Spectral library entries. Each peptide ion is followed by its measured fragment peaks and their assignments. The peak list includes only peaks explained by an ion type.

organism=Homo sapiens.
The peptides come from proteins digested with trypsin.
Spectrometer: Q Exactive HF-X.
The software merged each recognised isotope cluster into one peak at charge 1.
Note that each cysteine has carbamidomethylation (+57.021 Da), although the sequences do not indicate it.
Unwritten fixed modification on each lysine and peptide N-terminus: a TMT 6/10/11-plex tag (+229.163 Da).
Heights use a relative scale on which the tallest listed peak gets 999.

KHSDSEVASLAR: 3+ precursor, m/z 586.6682
m/z 110.0714, intensità 384 = immonium H
m/z 112.0870, intensità 80 = immonium R-NH3
m/z 158.0927, intensità 112 = y1-NH3
m/z 175.1194, intensità 590 = y1
m/z 230.1708, intensità 926 = intact tag
m/z 517.3101, intensità 76 = y5
m/z 559.4344, intensità 155 = a1
m/z 616.3798, intensità 118 = y6
m/z 696.4932, intensità 156 = a2
m/z 832.4543, intensità 267 = y8
m/z 926.5476, intensità 432 = b4
m/z 1034.5146, intensità 139 = y10
m/z 1114.6288, intensità 153 = a6
m/z 1142.6232, intensità 512 = b6
m/z 1171.5729, intensità 136 = y11
m/z 1213.6963, intensità 89 = a7
m/z 1241.6913, intensità 250 = b7
m/z 1312.7292, intensità 235 = b8
m/z 1381.7526, intensità 236 = b9-H2O
m/z 1399.7618, intensità 144 = b9
m/z 1757.9934, intensità 999 = precursor
Assignment confidence: confident, 99%

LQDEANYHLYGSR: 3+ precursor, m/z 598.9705
m/z 102.0552, intensità 107 = immonium E
m/z 110.0715, intensità 999 = immonium H
m/z 112.0874, intensità 41 = immonium R-NH3
m/z 136.0762, intensità 656 = immonium Y
m/z 158.0930, intensità 93 = y1-NH3
m/z 175.1194, intensità 269 = y1
m/z 223.1560, intensità 130 = int. HL-CO
m/z 230.1710, intensità 450 = intact tag
m/z 245.0777, intensità 35 = int. DE
m/z 251.1512, intensità 115 = int. HL
m/z 262.1516, intensità 46 = y2
m/z 273.1350, intensità 46 = int. YH-CO
m/z 301.1305, intensità 44 = int. YH
m/z 302.1465, intensità 112 = y3-NH3
m/z 315.2609, intensità 43 = a1
m/z 319.1738, intensità 76 = y3
m/z 343.2554, intensità 158 = b1
m/z 465.2100, intensità 84 = y4-NH3
m/z 471.3145, intensità 141 = b2
m/z 482.2371, intensità 448 = y4
m/z 578.2923, intensità 91 = y5-NH3
m/z 586.3419, intensità 444 = b3
m/z 595.3220, intensità 568 = y5
m/z 715.3854, intensità 362 = b4
m/z 732.3804, intensità 460 = y6
m/z 758.4268, intensità 43 = a5
m/z 786.4210, intensità 259 = b5
m/z 872.4708, intensità 104 = a6
m/z 895.4459, intensità 65 = y7
m/z 900.4659, intensità 516 = b6
m/z 1035.5339, intensità 104 = a7
m/z 1063.5291, intensità 162 = b7
Assignment confidence: confident, 99%

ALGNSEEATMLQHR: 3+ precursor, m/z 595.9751
m/z 102.0552, intensità 158 = immonium E
m/z 110.0716, intensità 379 = immonium H
m/z 175.1197, intensità 211 = y1
m/z 230.1710, intensità 999 = intact tag
m/z 301.2082, intensità 100 = b1
m/z 414.2922, intensità 43 = b2
m/z 471.3136, intensità 86 = b3
m/z 585.3581, intensità 135 = b4
m/z 654.3796, intensità 40 = b5-H2O
m/z 672.3895, intensità 54 = b5
m/z 785.4069, intensità 46 = y6
m/z 801.4299, intensità 62 = b6
Assignment confidence: confident, 99%

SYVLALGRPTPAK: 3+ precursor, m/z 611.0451
m/z 136.0761, intensità 305 = immonium Y
m/z 230.1709, intensità 999 = intact tag
m/z 317.2031, intensità 119 = b1
m/z 376.2769, intensità 210 = y1
m/z 480.2667, intensità 117 = b2
m/z 544.3673, intensità 428 = y3
m/z 692.4202, intensità 213 = b4
m/z 742.4691, intensità 212 = y5
m/z 763.4562, intensità 255 = b5
Assignment confidence: confident, 99%